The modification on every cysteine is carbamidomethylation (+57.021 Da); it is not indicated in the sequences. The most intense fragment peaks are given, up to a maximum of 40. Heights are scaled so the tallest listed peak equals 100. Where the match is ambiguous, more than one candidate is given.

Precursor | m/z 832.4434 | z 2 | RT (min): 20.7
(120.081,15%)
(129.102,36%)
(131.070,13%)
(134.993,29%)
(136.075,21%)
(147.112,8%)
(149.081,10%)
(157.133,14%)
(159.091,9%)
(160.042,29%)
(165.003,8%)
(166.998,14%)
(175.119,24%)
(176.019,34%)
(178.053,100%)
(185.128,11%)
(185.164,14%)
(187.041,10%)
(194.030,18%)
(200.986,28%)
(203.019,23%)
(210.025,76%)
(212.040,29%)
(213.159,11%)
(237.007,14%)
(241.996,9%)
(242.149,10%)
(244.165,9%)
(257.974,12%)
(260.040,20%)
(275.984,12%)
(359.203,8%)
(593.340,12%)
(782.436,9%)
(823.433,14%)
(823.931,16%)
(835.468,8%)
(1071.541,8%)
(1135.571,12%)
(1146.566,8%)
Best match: ALTSRGNELESIAFR (90%)
Mods: none
Molecular formula: C71H118N22O24
Theoretical neutral mass: 1662.8689 Da
Error: +2.0 ppm
Explained intensity: 18%
Bonds covered: 5 of 14
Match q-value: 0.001
From protein: Telomerase-binding protein EST1A (Smg6, P61406)
Protein positions: 1326-1340
Taxon: Mus musculus
Residues whose order the peaks leave open: A1-L2, T3-R5, G6-E8, L9-E10, S11-F14
Peaks accounted for:
- 120.081: imm(F)
- 157.133: a2
- 175.119: y1
- 185.128: b2
- 593.340: y5
- 823.433: precursor-H2O^2
- 823.931: precursor-NH3^2
- 835.468: y7
- 1071.541: b10
- 1135.571: y10

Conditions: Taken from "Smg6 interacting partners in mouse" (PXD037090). This sample is of Mus musculus origin. Recorded for this sample: material: testis lysate; treatment: immunoprecipitation with anti-SMG6. Enzyme used for proteolysis: trypsin. Instrument: LTQ Orbitrap Elite, HCD.